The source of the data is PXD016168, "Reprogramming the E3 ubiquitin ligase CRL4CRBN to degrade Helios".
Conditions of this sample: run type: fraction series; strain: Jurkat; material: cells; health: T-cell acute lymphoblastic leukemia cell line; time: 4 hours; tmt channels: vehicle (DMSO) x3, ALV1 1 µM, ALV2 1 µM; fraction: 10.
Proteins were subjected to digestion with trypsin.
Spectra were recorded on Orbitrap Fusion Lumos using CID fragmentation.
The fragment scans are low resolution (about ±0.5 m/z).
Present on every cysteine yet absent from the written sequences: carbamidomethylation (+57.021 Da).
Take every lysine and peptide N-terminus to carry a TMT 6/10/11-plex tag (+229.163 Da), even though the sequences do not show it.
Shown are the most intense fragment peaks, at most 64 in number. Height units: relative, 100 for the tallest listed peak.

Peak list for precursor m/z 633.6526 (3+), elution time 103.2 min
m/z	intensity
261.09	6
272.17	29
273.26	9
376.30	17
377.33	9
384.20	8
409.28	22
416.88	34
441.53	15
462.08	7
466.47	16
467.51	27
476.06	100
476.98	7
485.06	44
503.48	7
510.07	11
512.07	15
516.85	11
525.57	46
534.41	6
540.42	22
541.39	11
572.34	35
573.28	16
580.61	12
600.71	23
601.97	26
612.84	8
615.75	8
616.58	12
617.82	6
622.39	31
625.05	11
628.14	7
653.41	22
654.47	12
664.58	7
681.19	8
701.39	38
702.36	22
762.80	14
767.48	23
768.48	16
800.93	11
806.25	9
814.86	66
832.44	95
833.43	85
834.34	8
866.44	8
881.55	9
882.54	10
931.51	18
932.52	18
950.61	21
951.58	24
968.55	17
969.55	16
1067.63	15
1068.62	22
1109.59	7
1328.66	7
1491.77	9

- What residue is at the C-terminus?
  R, that is, arginine.

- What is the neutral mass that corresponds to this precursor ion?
  (m/z − 1.00728) × 3 = 1897.936 Da.

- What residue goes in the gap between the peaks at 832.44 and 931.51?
  Spacing 99.07 -> valine (V), residue mass 99.07.

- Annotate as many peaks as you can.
  272.17 (y2 +PR) | 409.28 (y3 +H) | 572.34 (y4 +Y) | 701.39 (y5 +E) | 832.44 (y6 +M) | 416.88 (y6^2+) | 931.51 (y7 +V) | 466.47 (y7^2+) | 510.07 (y8^2+ +S) | 540.42 (b2 +FY) | 653.41 (b3 +L) | 767.48 (b4 +N) | 881.55 (b5 +N) | 441.53 (b5^2+) | 968.55 (b6 +S) | 485.06 (b6^2+) | 1067.63 (b7 +V) | 534.41 (b7^2+) | 664.58 (b9^2+ +ME) | 814.86 (b11^2+ +YH) | 476.06 (b6-18^2+) | 525.57 (b7-18^2+) | 573.28 (y4 M+1) | 654.47 (b3 M+1) | 702.36 (y5 M+1)

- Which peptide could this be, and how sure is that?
  FYLNNSVMEYHPR (99%)

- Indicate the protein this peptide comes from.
  Cyclin-H (CCNH, P51946), residues 90 to 102.

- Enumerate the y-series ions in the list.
  y2, y3, y4, y5, y6, y7 and y8.